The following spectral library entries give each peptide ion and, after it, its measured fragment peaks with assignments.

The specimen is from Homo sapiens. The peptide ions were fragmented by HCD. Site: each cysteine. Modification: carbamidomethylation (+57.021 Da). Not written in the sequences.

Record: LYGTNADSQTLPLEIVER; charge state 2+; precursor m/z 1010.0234
(110.071 9)
(120.081 9)
(126.054 6)
(127.039 6)
(129.102 16)
(136.075 13) "imm. Y"
(138.055 12)
(143.117 7)
(145.049 3)
(147.112 3)
(163.060 6)
(171.112 3)
(175.119 15) "y1"
(204.086 12)
(227.102 3)
(249.159 10) "a2"
(304.160 6) "y2"
(308.170 7)
(344.154 3) "internal GTNA"
(356.146 3)
(403.230 14) "y3"
(459.182 3)
(516.316 13) "y4"
(530.304 3)
(532.236 6) "b5-NH3"
(575.274 3)
(602.292 3) "b6-H2O"
(610.314 3)
(645.349 3) "y5"
(660.318 3)
(661.318 7)
(735.323 6) "b7"
(756.877 12)
(757.384 13)
(757.869 4)
(759.375 6)
(855.491 100) "y7"
(872.457 7)
(928.443 3)
(943.494 14)
(968.574 24) "y8"
(1017.420 3)
(1046.457 8)
(1069.628 31) "y9"
(1098.543 3)
(1099.543 6)
(1113.604 6)
(1146.537 3) "b11-H2O"
(1166.540 3)
(1180.647 3) "y10-NH3"
(1183.526 3)
(1197.677 11) "y10"
(1284.708 23) "y11"
(1285.731 13)
(1313.620 8)
(1382.687 3)
(1399.743 18) "y12"
(1427.669 3)
(1470.781 12) "y13"
(1492.148 3)
(1512.739 7)
(1513.742 9)
(1514.725 3)
(1584.830 6) "y14"
Conf.: 99%